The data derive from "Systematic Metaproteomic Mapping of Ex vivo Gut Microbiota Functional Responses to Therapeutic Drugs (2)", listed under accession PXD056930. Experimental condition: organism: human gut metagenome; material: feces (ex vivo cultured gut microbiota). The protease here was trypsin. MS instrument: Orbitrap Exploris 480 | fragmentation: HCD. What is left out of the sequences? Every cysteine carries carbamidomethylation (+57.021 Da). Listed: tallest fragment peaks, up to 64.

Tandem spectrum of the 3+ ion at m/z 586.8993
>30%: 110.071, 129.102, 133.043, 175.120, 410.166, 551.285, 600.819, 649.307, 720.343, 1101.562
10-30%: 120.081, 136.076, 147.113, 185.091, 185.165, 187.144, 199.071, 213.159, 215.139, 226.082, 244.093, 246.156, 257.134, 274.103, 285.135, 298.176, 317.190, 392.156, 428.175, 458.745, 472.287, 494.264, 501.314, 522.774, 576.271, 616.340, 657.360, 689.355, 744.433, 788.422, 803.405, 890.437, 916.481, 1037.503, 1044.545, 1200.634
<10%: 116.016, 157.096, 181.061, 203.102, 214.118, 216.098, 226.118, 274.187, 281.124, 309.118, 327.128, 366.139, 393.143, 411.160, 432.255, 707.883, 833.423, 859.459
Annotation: [(175.12, "y1"), (274.19, "y2"), (432.26, "y4"), (649.31, "y6"), (720.34, "y7"), (833.42, "y8"), (133.04, "a1")]
Putative peptide: CVECGCCIAGCGTVR (very likely)
PTMs: only the fixed ones
Monoisotopic mass: 1757.6776 Da
Explained intensity: 14%
Backbone bonds with an ion: 6 of 14
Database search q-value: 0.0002
Residues whose order the peaks leave open: C1-C7, G10-C11, G12-T13
Likely co-fragmented peptide: ENTTIVGGAGDKDAIAAR (3+), giving b2 244.09, y2 246.16, y3 317.19, y5 501.31, y6 616.34, y7 744.43, y8 859.46, y9 916.48, y11 1044.55, y12 1101.56, y13 1200.63